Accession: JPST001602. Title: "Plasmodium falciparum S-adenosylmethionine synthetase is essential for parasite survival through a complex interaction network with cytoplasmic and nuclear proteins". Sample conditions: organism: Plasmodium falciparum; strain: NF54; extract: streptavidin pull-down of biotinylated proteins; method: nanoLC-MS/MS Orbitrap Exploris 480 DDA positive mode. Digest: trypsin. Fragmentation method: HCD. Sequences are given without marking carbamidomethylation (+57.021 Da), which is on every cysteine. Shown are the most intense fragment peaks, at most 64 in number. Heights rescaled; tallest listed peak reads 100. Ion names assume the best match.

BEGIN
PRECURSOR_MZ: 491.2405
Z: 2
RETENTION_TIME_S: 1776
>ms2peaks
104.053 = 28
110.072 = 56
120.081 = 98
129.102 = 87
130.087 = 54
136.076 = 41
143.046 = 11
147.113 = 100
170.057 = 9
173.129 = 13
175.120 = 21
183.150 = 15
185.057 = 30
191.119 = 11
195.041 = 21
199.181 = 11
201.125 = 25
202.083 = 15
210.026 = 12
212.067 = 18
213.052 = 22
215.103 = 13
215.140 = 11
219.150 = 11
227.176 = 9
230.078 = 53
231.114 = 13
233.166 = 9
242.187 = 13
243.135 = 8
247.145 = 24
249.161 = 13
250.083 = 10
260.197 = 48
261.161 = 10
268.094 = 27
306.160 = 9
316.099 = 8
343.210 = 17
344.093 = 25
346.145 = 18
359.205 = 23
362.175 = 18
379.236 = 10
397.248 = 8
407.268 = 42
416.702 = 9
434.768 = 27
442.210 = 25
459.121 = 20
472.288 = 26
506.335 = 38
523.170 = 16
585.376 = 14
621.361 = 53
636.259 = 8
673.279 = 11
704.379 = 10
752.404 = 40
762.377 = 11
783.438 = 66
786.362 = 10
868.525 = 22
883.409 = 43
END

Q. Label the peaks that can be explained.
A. 104.05 imm M, 120.08 imm F, 129.10 y1-H2O, 130.09 y1-NH3, 147.11 y1, 202.08 a2, 212.07 b2-H2O, 213.05 b2-NH3, 215.10 internal DV, 219.15 internal VF-CO, 230.08 b2, 233.17 internal FL-CO, 242.19 y2-H2O, 247.15 internal VF, 260.20 y2, 261.16 internal FL, 344.09 b3-NH3, 346.15 internal MDV, 362.18 internal DVF, 407.27 y3, 459.12 b4-NH3, 506.34 y4, 621.36 y5, 752.40 y6

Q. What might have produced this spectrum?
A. DNMDVFLK (confidence 0.99)

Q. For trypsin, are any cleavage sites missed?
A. No missed sites.

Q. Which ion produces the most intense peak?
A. m/z 147.113 is identified as y1, representing the last residue (K), charge 1+.